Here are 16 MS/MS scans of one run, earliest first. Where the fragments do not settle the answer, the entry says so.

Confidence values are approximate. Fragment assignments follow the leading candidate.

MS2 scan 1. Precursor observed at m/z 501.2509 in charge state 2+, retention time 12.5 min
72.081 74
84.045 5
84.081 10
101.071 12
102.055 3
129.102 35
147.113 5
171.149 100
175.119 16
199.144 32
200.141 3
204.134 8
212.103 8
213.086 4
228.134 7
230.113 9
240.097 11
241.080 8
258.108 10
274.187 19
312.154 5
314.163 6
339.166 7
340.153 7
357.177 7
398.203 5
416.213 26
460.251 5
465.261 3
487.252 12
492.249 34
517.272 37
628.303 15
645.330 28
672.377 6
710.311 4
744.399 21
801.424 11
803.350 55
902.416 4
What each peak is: 175.119 = y1, 274.187 = y2, 460.251 = y4, 517.272 = y5, 645.330 = y6, 744.399 = y7, 258.108 = b2, 357.177 = b3, 628.303 = y6-NH3, 314.163 = y6-H2O++, 240.097 = b2-H2O, 241.080 = b2-NH3, 339.166 = b3-H2O, 340.153 = b3-NH3, 710.311 = b7-H2O, 101.071 = a1, 230.113 = a2, 492.249 = prec-H2O++, 200.141 = internal-VQ-CO, 228.134 = internal-VQ, 72.081 = immonium V, 84.045 = immonium E-H2O, 102.055 = immonium E
Sequences that fit:
#1 QEVQGGEVR: high
Formula: C40H68N14O16

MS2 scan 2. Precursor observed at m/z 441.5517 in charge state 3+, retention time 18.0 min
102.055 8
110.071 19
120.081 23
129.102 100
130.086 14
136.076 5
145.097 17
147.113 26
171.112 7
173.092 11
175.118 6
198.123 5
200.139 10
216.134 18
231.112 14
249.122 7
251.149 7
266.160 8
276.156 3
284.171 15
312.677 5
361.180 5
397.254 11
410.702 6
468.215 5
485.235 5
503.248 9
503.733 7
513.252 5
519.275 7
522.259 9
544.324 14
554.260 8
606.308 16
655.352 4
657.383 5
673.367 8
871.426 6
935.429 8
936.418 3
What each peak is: none
Sequences that fit: unknown

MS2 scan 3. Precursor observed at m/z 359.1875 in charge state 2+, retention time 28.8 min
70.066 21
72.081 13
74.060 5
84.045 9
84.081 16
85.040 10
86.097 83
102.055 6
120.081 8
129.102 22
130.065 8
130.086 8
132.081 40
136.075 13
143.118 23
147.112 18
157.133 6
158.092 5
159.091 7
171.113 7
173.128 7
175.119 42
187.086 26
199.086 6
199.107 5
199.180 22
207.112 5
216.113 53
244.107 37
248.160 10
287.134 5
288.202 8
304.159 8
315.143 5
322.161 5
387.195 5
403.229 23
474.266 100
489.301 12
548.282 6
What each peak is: none
Sequences that fit: no confident match

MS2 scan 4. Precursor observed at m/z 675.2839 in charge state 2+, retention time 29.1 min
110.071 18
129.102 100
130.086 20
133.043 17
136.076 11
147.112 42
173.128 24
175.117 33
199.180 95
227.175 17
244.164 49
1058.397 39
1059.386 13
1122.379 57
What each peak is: 147.112 = y1, 129.102 = y1-H2O, 130.086 = y1-NH3, 133.043 = immonium C(cam), 136.076 = immonium Y
Sequences that fit:
#1 KTYNFNC(cam)DC(cam)K: low

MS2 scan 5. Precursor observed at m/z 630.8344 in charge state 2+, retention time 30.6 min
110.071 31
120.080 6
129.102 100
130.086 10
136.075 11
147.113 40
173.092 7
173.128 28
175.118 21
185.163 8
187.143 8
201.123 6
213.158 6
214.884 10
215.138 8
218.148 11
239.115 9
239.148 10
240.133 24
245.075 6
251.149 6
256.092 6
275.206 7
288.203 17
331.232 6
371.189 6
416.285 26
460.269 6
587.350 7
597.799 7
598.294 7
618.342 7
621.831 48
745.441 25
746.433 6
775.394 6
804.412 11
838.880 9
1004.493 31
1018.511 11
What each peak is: 147.113 = y1, 218.148 = y2, 331.232 = y3, 460.269 = y4, 618.342 = y6, 804.412 = y7, 1004.493 = y9, 129.102 = y1-H2O, 130.086 = y1-NH3, 201.123 = y2-NH3, 239.148 = b2-H2O, 240.133 = b2-NH3, 621.831 = prec-H2O++
Sequences that fit:
#1 QKAEWSAELAK: very high
Formula: C56H89N15O18

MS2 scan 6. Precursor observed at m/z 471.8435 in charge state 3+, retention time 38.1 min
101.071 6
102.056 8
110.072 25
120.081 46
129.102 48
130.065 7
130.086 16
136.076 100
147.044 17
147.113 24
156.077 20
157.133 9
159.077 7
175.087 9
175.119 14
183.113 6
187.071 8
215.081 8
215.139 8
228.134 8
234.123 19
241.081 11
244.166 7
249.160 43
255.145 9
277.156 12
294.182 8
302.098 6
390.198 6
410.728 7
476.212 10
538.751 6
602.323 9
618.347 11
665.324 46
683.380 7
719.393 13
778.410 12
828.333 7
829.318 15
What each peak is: none
Sequences that fit: unknown

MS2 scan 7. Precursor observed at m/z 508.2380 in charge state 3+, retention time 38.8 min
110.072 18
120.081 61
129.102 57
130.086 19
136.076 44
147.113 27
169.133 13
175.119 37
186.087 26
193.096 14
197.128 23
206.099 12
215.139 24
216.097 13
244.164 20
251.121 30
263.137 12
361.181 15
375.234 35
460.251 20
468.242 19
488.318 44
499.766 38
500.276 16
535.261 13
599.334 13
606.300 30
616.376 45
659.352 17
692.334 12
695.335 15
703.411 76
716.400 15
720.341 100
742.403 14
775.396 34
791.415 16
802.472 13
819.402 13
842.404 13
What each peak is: none
Sequences that fit: no reliable match
Part of the spectrum fits: RQYSANVSQLSLR, 3+, precursor 507.94. Ions: 175.119 = y1, 375.234 = y3, 488.318 = y4, 535.261 = b4, 606.300 = b5, 616.376 = y5, 703.411 = y6, 720.341 = b6

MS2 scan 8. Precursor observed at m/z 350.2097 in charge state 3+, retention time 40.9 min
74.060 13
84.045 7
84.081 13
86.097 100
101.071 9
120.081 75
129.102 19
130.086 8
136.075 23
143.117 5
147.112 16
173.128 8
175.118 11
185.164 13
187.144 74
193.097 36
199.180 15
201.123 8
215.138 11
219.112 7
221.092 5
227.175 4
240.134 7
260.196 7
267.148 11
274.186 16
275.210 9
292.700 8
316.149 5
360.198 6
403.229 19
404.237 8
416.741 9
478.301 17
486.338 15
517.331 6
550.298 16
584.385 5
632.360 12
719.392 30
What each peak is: none
Sequences that fit: unassigned

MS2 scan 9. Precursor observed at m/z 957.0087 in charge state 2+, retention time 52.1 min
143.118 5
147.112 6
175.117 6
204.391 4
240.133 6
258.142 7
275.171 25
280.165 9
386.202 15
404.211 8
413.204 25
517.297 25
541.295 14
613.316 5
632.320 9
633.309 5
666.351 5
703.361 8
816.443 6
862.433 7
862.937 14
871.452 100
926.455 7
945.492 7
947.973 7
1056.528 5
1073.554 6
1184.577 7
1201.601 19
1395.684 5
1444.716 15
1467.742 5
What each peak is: none
Sequences that fit: unidentified

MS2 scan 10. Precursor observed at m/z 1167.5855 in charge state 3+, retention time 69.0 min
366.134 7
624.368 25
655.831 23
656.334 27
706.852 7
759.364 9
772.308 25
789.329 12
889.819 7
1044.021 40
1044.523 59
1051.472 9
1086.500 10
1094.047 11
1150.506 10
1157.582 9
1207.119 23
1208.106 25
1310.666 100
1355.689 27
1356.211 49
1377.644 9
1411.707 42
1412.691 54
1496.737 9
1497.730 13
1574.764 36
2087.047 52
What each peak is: none
Sequences that fit: not identified

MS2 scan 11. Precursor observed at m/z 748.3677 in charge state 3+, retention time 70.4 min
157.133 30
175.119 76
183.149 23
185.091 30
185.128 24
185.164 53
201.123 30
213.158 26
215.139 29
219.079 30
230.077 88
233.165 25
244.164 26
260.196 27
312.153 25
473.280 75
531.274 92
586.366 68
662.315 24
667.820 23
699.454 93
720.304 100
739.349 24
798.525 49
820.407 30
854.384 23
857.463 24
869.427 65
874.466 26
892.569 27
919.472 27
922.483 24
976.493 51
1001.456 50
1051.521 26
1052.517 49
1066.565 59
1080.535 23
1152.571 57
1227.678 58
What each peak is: none
Sequences that fit: unassigned

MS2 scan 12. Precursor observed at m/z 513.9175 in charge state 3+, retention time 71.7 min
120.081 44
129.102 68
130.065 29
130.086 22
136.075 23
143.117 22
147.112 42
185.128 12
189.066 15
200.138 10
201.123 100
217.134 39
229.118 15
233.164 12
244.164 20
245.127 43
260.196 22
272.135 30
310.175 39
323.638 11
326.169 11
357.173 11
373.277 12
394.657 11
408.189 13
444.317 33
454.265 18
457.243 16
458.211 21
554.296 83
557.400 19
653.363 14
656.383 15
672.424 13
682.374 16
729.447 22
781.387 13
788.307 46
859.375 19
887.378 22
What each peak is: none
Sequences that fit: unknown
Part of the spectrum fits: DIKPLDEGDIALLK, 3+, precursor 513.96. Ions: 147.112 = y1, 229.118 = b2, 260.196 = y2, 444.317 = y4, 454.265 = b4, 557.400 = y5, 682.374 = b6, 729.447 = y7

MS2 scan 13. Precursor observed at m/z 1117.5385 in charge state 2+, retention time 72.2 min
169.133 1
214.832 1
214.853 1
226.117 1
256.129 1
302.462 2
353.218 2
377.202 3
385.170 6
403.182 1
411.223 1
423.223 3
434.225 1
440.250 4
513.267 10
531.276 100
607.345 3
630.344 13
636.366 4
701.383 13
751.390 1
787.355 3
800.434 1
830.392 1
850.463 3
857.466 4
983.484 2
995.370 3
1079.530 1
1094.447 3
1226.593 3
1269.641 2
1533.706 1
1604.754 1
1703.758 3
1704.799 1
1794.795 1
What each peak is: none
Sequences that fit: none found

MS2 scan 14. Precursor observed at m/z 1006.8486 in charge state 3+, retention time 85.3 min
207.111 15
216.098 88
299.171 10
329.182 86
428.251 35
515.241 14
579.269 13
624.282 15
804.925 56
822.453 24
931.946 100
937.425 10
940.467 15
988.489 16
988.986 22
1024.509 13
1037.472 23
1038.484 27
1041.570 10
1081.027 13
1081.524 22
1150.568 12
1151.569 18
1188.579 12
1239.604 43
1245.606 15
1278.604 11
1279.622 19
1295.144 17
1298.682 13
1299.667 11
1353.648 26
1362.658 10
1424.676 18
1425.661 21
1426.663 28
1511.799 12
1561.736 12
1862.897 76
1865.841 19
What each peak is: none
Sequences that fit: not identified

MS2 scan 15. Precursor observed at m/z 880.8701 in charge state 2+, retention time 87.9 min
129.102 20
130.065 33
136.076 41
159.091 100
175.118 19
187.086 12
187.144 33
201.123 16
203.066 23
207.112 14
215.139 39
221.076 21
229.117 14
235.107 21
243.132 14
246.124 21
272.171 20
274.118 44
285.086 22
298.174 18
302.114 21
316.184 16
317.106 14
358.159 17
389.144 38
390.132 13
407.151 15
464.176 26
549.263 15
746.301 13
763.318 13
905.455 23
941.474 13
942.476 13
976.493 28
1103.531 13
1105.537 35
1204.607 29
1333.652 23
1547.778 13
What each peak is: none
Sequences that fit: unassigned
Part of the spectrum fits: TITLEVEASDTIENVK, 2+, precursor 881.46. Ions: 215.139 = b2, 316.184 = b3, 905.455 = y8, 976.493 = y9, 1105.537 = y10, 1204.607 = y11, 1333.652 = y12, 1547.778 = y14

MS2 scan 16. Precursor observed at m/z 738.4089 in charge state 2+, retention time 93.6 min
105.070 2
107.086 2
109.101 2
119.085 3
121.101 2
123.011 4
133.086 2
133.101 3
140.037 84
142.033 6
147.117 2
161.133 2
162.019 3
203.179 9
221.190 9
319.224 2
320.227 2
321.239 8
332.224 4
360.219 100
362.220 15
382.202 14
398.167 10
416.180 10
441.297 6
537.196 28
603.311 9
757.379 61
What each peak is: none
Sequences that fit: unidentified

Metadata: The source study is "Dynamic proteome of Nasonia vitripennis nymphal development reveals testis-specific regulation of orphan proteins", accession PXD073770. Sample origin: Nasonia vitripennis. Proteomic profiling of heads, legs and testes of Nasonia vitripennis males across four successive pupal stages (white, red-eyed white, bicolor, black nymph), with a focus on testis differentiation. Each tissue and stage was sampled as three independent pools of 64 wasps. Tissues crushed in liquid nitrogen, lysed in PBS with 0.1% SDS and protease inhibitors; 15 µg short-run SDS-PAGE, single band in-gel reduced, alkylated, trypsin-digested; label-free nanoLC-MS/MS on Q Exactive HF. The sample was digested using trypsin. MS/MS acquired on Q Exactive HF.